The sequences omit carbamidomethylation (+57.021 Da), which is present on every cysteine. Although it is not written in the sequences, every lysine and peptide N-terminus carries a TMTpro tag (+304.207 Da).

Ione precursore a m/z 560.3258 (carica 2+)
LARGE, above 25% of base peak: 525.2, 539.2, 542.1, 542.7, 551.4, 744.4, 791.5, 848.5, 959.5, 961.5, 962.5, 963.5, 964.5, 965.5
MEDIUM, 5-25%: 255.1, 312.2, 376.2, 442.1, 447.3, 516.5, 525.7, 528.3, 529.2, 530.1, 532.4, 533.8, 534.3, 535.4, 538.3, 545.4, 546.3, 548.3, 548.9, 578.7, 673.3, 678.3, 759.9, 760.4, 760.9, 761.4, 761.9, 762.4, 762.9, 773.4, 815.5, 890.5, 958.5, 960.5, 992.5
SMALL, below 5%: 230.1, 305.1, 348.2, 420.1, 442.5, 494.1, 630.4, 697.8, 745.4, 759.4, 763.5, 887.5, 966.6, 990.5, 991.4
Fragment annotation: 529.2 is y5, 673.3 is y7 +GS, 744.4 is y8 +A, 376.2 is b1 +A, 447.3 is b2 +A, 678.3 is b5 +GSS, 791.5 is b6 +L, 848.5 is b7 +G, 255.1 is y2-NH3, 312.2 is y3-NH3, 773.4 is b6-H2O, 348.2 is a1, 551.4 is p-H2O^2, 745.4 is y8 iso1
Proposed sequence: AAGSSLGPR (confidence 0.98)
Elemental formula: C41[13C]7H83N13[15N]2O15
Precursor mass error: +0.2 ppm
Intensity explained: 24%
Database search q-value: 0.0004
Protein match: AAA+ ATPase domain-containing protein (KY5_5107c, A0A291QFB1)
Species: Streptomyces formicae

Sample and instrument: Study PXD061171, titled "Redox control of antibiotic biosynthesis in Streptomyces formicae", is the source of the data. Sample origin: Streptomyces formicae. Sample conditions: material: whole-cell biomass; medium: SFM agar; time: 5 days growth. The digestion used trypsin. Which instrument and fragmentation? Orbitrap Eclipse and CID. Fragment masses are of low resolution, good to about 0.5 m/z.